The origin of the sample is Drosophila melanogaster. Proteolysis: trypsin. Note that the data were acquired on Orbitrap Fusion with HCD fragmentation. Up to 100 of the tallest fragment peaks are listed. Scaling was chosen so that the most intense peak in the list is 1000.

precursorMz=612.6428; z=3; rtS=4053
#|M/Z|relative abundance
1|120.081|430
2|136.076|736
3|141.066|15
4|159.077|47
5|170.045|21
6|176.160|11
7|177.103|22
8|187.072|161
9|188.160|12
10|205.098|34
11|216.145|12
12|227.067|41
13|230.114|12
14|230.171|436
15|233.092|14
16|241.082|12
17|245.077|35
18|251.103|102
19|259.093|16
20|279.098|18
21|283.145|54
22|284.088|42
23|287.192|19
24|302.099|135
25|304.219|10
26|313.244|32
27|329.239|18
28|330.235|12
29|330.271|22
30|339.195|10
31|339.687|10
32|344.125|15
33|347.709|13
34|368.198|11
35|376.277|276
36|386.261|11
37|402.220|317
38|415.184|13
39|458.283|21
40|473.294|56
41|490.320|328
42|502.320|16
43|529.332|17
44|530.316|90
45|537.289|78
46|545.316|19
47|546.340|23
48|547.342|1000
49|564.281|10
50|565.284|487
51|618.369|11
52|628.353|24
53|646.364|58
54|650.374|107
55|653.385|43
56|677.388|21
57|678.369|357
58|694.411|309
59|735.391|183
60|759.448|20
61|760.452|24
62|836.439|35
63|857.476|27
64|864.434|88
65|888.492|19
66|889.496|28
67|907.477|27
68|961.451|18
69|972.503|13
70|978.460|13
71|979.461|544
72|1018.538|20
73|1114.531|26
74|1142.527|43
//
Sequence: [TMT6plex]-GDYIGEDYFGNK[TMT6plex] - 0.99
PTMs: a TMT 6/10/11-plex tag on the N-terminus and a TMT 6/10/11-plex tag on K12; Formula: C78[13C]8H124N16[15N]2O26; Calculated monoisotopic mass: 1834.9143 Da; Precursor mass error: -4.2 ppm; Share of listed intensity explained: 91%; Bonds covered: 11 of 11; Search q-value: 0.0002; From protein: LD39232p2 (Dmel\CG43346, M9NEW0); Location: 28-39; Observed mass: 1834.907 Da
Ion assignments: 547.342 [y(3)], 136.076 [imm. Y], 979.461 [b(7)], 565.284 [b(3)], 230.171 [whole tag], 120.081 [imm. F], 678.369 [b(4)], 490.320 [y(2)], 402.220 [b(2)], 694.411 [y(4)], 376.277 [y(1)], 735.391 [b(5)], 187.072 [int. GE], 302.099 [int. GED], 650.374 [a(4)], 251.103 [int. DY-CO], 530.316 [y(3)-NH3], 864.434 [b(6)], 537.289 [a(3)], 473.294 [y(2)-NH3], 159.077 [int. GE-CO], 1142.527 [b(8)], 284.088 [int. GED-H2O], 227.067 [int. ED-H2O], 836.439 [a(6)], 245.077 [int. ED], 205.098 [int. FG], 857.476 [y(5)], 1114.531 [a(8)], 177.103 [int. FG-CO], 677.388 [y(4)-NH3], 287.192 [b(1)], 279.098 [int. DY], 961.451 [b(7)-H2O], 529.332 [y(3)-H2O], 347.709 [y(4)²⁺], 415.184 [int. IGED], 972.503 [y(6)], 339.195 [y(4)-NH3²⁺]
Likely also present: [TMT6plex]-VESTIEEYYNK[TMT6plex] (3+), giving 458.283 [b(2)], 545.316 [b(3)], 646.364 [b(4)], 653.385 [y(3)], 759.448 [b(5)], 888.492 [b(6)]